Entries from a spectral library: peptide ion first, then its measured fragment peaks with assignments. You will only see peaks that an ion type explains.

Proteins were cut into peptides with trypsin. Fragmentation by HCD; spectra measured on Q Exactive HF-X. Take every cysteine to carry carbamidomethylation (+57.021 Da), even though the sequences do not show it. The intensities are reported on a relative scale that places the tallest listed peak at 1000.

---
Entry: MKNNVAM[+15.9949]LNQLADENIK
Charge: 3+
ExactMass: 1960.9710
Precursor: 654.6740
Mz: [101.073, 104.055, 129.104, 130.088, 147.115, 260.147, 260.199, 328.166, 359.122, 374.244, 456.749, 457.247, 503.292, 570.278, 580.788, 587.304, 618.319, 637.325, 658.341, 689.355, 741.376, 802.441, 805.380, 913.474, 918.471, 930.506, 1032.497, 1044.544]
int: [174, 233, 575, 97, 260, 104, 84, 101, 71, 119, 72, 92, 191, 84, 96, 150, 327, 72, 134, 1000, 104, 492, 169, 190, 88, 145, 97, 132]
annotation: ["immonium Q", "immonium M", "y1-H2O", "y1-NH3", "y1", "b2", "y2", "int NNV", "int DEN", "y3", "y8-H2O++", "y8-NH3++", "y4", "b5-NH3", "b10++", "b5", "y5", "b11++", "b6", "y6", "b7-CH4SO", "y7", "b7", "y8-NH3", "b8", "y8", "b9", "y9"]
Estimated probability: 99%

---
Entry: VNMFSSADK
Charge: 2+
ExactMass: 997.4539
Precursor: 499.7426
Mz: [104.055, 120.083, 129.104, 130.088, 147.115, 186.126, 197.095, 214.122, 262.143, 328.134, 333.181, 345.164, 361.142, 420.215, 507.247, 654.318, 785.361, 882.378, 899.405]
int: [157, 405, 382, 145, 267, 149, 310, 1000, 204, 167, 147, 93, 79, 214, 870, 731, 846, 172, 519]
annotation: ["immonium M", "immonium F", "y1-H2O", "y1-NH3", "y1", "a2", "b2-NH3", "b2", "y2", "b3-NH3", "y3", "b3", "int SSAD", "y4", "y5", "y6", "y7", "y8-NH3", "y8"]
Estimated probability: 99%